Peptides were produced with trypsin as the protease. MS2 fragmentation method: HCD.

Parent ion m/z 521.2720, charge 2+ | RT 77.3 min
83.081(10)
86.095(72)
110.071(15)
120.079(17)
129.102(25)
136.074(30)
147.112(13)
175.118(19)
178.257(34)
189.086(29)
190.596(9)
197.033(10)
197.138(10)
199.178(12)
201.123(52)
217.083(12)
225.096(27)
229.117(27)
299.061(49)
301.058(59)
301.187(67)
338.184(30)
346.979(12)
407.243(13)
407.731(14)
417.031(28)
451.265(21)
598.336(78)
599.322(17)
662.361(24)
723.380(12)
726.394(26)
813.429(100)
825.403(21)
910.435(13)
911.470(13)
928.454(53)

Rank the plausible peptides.
LDSQFIYR
Conf.: very strong
Close rivals: n/a

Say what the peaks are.
| m/z | ion |
|---|---|
| 86.095 | immonium L/I |
| 120.079 | immonium F |
| 136.074 | immonium Y |
| 175.118 | y1 |
| 201.123 | a2 |
| 229.117 | b2 |
| 338.184 | y2 |
| 451.265 | y3 |
| 598.336 | y4 |
| 726.394 | y5 |
| 813.429 | y6 |
| 910.435 | y7-H2O |
| 928.454 | y7 |

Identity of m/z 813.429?
m/z 813.429 is labelled y6, which refers to the last 6 residues (SQFIYR), charge 1+.

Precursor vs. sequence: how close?
Theoretical m/z = 521.2718, thus error = +0.3 ppm.

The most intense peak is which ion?
The identity of the m/z 813.429 peak is y6: the last 6 residues (SQFIYR), charge 1+.

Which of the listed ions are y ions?
y1, y2, y3, y4, y5, y6 and y7.